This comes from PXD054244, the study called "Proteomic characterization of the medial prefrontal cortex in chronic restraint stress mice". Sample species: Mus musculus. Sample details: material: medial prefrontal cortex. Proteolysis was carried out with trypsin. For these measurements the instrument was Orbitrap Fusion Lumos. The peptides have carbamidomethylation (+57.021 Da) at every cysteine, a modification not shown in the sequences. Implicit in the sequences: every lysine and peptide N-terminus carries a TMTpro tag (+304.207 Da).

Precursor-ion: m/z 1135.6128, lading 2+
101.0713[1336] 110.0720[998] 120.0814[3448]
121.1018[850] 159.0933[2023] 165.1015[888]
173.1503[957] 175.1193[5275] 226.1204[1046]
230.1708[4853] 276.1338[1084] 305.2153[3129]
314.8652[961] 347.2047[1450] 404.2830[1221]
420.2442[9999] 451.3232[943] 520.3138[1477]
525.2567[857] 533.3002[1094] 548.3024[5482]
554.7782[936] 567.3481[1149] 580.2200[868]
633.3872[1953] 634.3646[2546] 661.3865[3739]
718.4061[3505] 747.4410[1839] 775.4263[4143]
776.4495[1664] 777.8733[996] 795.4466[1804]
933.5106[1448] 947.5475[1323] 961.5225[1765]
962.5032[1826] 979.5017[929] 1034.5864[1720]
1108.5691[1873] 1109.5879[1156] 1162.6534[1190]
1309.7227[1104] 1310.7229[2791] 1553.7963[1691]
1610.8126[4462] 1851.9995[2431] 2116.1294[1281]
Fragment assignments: 175.1193 (y(1)) | 347.2047 (y(3)) | 533.3002 (y(5)) | 747.4410 (y(7)) | 947.5475 (y(9)) | 1034.5864 (y(10)) | 1162.6534 (y(11)) | 1309.7227 (y(12)) | 420.2442 (b(1)) | 548.3024 (b(2)) | 661.3865 (b(3)) | 718.4061 (b(4)) | 775.4263 (b(5)) | 961.5225 (b(6)) | 1108.5691 (b(7)) | 520.3138 (a(2)) | 633.3872 (a(3)) | 933.5106 (a(6)) | 276.1338 (FQ internal) | 101.0713 (immonium Q) | 120.0814 (immonium F) | 159.0933 (immonium W) | 305.2153 (intact tag)
Putative peptide: DQLGGWFQSSLLTSVATR
Chance of being right: 99%
Modifications: only the fixed ones
Chemical formula: C95[13C]7H161N25[15N]2O31
Theoretical neutral mass: 2269.2027 Da
Backbone bonds with an ion: 13 of 17
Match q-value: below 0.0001
Precursor neutral mass: 2269.211 Da